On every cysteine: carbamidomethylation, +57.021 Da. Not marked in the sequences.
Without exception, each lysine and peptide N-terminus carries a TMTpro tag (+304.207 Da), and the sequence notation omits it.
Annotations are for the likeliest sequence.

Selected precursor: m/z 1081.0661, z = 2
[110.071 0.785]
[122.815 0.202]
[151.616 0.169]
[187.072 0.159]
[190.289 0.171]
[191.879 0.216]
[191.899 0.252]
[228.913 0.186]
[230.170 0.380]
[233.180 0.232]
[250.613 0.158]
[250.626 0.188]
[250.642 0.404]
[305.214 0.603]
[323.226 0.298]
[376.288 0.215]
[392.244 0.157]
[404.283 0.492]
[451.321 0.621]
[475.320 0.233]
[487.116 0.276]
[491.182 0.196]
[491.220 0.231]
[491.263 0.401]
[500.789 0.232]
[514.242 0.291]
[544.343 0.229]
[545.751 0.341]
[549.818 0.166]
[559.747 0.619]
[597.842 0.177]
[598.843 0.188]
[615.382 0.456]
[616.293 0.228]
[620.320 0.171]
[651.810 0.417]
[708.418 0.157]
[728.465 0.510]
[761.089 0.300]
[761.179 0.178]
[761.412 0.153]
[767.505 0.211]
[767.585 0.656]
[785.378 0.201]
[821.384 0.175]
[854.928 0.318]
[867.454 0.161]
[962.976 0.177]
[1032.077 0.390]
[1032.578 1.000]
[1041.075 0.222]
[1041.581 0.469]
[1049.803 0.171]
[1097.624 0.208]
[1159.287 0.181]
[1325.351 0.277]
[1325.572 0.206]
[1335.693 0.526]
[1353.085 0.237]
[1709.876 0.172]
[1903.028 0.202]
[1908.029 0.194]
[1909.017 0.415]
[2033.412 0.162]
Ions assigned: 305.214 [intact tag], 376.288 [a1], 404.283 [b1], 451.321 [y1], 475.320 [b2], 544.343 [b3-H3PO4], 615.382 [b4-H3PO4], 708.418 [y3], 728.465 [b5-H3PO4], 1032.077 [prec-H3PO4++], 1335.693 [y9]
Putative IDs:
* VAS[+79.9663]ALPGMENVQEK 0.99
Modifications: phosphorylation on S3
Precursor mass error: +1.4 ppm
Cleavages seen: 5 of 13
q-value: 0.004
Protein match: Ras-related protein Rab-6B (Rab6b, P61294)
Residues: 170-183
Neutral mass: 2160.118 Da
Order taken from the database: S3-L5, P6-V11, Q12-E13

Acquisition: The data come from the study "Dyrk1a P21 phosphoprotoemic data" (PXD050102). Species sampled: Mus musculus. Sample details: material: whole brain; time: postnatal day 21; extract: phosphopeptide immunoaffinity enrichment. The proteins had been digested by trypsin. Run on Orbitrap Fusion, fragmented with HCD.